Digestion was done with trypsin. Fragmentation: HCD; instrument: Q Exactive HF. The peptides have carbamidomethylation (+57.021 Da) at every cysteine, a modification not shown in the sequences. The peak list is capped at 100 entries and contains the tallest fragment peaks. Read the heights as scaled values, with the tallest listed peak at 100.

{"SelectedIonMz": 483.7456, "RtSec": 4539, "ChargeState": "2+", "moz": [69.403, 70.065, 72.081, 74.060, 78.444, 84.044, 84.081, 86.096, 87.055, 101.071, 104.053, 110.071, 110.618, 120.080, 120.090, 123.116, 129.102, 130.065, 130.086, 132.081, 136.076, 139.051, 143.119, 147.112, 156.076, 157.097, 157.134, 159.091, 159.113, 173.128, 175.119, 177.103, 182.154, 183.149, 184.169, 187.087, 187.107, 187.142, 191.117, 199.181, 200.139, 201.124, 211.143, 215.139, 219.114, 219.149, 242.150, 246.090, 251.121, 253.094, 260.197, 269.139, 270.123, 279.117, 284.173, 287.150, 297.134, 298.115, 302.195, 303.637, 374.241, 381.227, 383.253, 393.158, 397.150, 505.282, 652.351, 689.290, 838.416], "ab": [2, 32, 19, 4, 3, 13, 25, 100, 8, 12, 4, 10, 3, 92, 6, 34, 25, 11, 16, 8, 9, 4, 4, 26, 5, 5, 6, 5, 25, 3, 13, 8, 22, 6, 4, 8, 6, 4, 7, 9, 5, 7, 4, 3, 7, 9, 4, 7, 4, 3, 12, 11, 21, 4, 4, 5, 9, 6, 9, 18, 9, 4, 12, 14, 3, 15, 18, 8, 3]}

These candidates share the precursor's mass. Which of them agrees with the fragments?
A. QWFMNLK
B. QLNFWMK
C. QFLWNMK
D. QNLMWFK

Final answer: A, QWFMNLK. Matched b and y ions by option: 5 for A, 3 for B, 2 for C and 2 for D.

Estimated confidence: 99%
Peak assignments:
m/z 147.112: y_1
m/z 260.197: y_2
m/z 374.241: y_3
m/z 505.282: y_4
m/z 652.351: y_5
m/z 129.102: y_1-18
m/z 130.086: y_1-17
m/z 297.134: b_2-18
m/z 298.115: b_2-17
m/z 689.290: b_5-18
m/z 101.071: a_1
m/z 287.150: a_2
m/z 246.090: internal MN
m/z 251.121: internal FM-28
m/z 279.117: internal FM
m/z 393.158: internal FMN
m/z 84.044: immonium Q-17
m/z 84.081: immonium K-17
m/z 86.096: immonium L/I
m/z 87.055: immonium N
m/z 104.053: immonium M
m/z 120.080: immonium F
m/z 159.091: immonium W